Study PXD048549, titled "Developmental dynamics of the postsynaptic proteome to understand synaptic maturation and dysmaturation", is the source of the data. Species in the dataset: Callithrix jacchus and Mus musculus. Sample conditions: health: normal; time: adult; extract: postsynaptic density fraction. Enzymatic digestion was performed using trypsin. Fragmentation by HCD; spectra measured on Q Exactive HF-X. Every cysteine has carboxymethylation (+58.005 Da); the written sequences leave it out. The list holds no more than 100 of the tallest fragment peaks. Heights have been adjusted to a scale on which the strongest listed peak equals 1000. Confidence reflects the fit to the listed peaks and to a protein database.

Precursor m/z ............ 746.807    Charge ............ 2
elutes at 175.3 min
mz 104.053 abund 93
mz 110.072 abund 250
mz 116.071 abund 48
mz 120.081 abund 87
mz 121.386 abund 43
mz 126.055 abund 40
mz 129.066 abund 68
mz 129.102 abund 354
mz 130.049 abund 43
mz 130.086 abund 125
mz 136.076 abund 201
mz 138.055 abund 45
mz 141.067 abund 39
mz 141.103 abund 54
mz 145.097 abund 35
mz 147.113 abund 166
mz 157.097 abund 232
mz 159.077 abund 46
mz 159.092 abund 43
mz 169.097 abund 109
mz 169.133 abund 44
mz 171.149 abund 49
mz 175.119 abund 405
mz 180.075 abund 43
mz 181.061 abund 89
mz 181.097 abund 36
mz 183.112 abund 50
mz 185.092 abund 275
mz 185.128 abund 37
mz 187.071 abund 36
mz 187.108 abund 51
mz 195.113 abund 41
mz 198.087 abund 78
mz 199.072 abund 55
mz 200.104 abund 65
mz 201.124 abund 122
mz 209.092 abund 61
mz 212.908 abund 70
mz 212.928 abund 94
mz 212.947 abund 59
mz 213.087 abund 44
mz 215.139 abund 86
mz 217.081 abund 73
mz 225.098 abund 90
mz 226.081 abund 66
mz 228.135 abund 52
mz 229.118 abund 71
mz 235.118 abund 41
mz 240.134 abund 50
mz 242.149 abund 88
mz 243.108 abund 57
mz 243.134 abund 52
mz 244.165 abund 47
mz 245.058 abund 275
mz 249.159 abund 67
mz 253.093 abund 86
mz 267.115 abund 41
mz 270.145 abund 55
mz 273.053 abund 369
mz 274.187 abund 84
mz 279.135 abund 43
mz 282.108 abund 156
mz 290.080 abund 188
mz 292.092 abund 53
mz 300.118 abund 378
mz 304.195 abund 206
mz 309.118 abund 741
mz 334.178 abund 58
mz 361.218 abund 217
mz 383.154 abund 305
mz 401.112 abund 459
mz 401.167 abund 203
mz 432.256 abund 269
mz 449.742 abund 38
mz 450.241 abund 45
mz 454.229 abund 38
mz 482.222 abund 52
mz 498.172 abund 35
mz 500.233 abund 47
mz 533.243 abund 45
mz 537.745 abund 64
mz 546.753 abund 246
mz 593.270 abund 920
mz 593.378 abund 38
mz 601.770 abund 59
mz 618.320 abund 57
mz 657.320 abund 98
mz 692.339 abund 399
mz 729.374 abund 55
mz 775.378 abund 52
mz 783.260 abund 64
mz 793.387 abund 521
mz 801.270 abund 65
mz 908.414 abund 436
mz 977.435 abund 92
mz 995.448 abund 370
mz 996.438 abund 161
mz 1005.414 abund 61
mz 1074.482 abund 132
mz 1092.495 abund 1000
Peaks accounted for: y1 +R 175.119, y2 +V 274.187, y3 +S 361.218, y4 +A 432.256, y5 +C 593.270, y6 +V 692.339, y7 +T 793.387, y8 +D 908.414, y9 +S 995.448, y10 +P 1092.495, y10^2 546.753, b2 +(-17.03)-QC 273.053, b3 +Q 401.112, b7 801.270, y7-18 775.378, y9-18 977.435, y10-18 1074.482, y10-18^2 537.745, b7-18 783.260, a2 245.058, internal-AS-18 141.067, internal-PS-28 157.097, internal-AS 159.077, internal-SV-18 169.097, internal-TV-18 183.112, internal-PS 185.092, internal-SV 187.108, internal-DT-18 199.072, internal-TV 201.124, internal-DT 217.081, internal-PSD-18 282.108, internal-CQ 290.080, internal-PSD 300.118, internal-PSDT 401.167, internal-PSDTV 500.233
Top hit: (-17.03)-QCQPSDTVCASVR
Estimated confidence: 0.99
Mods: cyclisation to pyroglutamate on the N-terminus | Molecular formula: C58H93N17O25S2 | Monoisotopic mass: 1491.5970 Da | Cleavages seen: 11 of 12 | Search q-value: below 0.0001 | Observed mass: 1491.599 Da | Order not shown by the fragments: Q1-C2